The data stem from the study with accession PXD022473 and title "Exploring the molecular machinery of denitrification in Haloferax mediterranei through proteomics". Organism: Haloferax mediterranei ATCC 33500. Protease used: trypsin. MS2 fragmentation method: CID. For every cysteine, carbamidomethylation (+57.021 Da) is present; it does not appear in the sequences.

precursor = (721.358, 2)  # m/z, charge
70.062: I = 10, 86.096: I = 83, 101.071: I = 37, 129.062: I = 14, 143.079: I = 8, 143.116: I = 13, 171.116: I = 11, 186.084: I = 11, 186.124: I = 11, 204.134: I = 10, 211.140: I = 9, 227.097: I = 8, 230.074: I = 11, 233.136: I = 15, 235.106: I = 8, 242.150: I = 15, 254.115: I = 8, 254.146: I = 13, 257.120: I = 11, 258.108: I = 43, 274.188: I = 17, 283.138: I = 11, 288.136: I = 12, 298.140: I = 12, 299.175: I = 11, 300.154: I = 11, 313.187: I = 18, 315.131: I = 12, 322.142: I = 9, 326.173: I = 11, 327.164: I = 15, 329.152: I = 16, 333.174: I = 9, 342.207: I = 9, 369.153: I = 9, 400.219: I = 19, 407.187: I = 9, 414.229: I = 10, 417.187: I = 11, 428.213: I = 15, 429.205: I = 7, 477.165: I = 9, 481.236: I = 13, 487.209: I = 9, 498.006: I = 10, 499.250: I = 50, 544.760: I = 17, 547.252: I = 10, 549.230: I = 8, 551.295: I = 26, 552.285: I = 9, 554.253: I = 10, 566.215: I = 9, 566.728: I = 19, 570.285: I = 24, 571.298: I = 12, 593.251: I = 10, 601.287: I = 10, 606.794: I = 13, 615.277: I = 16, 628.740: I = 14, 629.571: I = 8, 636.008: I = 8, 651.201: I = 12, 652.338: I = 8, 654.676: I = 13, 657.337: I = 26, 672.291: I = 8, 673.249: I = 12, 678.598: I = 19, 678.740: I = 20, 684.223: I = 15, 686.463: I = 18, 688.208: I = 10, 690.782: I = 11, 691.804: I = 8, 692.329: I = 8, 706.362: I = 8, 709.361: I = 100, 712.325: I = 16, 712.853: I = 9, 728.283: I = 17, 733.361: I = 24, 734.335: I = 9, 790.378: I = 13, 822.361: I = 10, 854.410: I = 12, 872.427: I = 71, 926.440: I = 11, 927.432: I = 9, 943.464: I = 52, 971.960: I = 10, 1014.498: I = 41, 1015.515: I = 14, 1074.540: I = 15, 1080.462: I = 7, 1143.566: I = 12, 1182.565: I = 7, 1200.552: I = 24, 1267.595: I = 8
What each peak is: 274.188 [y2 +VR], 551.295 [y5 +YGG], 652.338 [y6 +T], 709.361 [y7 +G], 872.427 [y8 +Y], 943.464 [y9 +A], 1014.498 [y10 +A], 1200.552 [y12 +GE], 657.337 [y13(2+) +L], 242.150 [b3 +GAL], 299.175 [b4 +G], 428.213 [b5 +E], 499.250 [b6 +A], 570.285 [b7 +A], 733.361 [b8 +Y], 790.378 [b9 +G], 1267.595 [b14], 692.329 [y7-NH3], 854.410 [y8-H2O], 926.440 [y9-NH3], 1182.565 [y12-H2O], 481.236 [b6-H2O], 552.285 [b7-H2O], 101.071 [a2], 400.219 [a5], 712.853 [precursor-NH3(2+)], 235.106 [AY internal], 258.108 [GEA internal], 300.154 [LGE internal], 322.142 [YGT internal], 86.096 [imm. L/I]
Rank 1: GALGEAAYGTYGGVR
Conf.: 0.99
Also possible: -
Modifications: none
Molecular formula: C63H96N18O21
Calculated mass: 1440.6997 Da
Cleavages seen: 11 of 14
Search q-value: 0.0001